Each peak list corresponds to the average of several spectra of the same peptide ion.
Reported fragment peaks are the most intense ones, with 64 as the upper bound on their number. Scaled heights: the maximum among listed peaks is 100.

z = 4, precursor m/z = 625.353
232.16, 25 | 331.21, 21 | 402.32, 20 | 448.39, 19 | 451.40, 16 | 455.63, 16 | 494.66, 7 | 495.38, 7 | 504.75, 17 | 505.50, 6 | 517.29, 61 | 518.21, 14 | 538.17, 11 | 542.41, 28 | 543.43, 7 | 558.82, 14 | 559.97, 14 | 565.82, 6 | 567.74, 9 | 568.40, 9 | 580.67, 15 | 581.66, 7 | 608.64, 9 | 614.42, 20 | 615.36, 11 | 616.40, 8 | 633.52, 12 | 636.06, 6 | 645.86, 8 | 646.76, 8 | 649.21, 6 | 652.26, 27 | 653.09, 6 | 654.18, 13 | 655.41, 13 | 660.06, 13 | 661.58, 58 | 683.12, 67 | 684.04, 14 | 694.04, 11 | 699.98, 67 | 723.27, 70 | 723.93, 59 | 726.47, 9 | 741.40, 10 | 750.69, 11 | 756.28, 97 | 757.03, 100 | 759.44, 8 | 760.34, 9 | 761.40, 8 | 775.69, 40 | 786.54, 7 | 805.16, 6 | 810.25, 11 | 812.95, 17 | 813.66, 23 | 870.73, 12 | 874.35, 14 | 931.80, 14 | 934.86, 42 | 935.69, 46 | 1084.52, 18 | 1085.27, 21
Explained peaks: 232.16 is y2, 331.21 is y3, 402.32 is y4, 517.29 is y5, 759.44 is y7, 874.35 is y8, 494.66 is y9²⁺, 567.74 is y10²⁺, 448.39 is b3²⁺, 633.52 is b6²⁺, 683.12 is b7²⁺, 756.28 is b8²⁺, 812.95 is b9²⁺, 870.73 is b10²⁺, 934.86 is b11²⁺, 1084.52 is b14²⁺, 741.40 is y7-H2O, 518.21 is y5 M+1
Putative IDs:
1. [iTRAQ8plex]-SK[iTRAQ8plex]APC[Carbamidomethyl]IVFIDEIDAVGR (confidence 99%)
Elemental formula: C97[13C]14H184N28[15N]2O32S
Calculated monoisotopic mass: 2497.3824 Da
Intensity explained: 34%
Cleavages seen: 11 of 16
Order not fixed by the main ion series: S1-A3, P4-I6, G16-R17

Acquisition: Sample: Arabidopsis thaliana. MS2 fragmentation method: CID. Fragment tolerance: 0.5 m/z.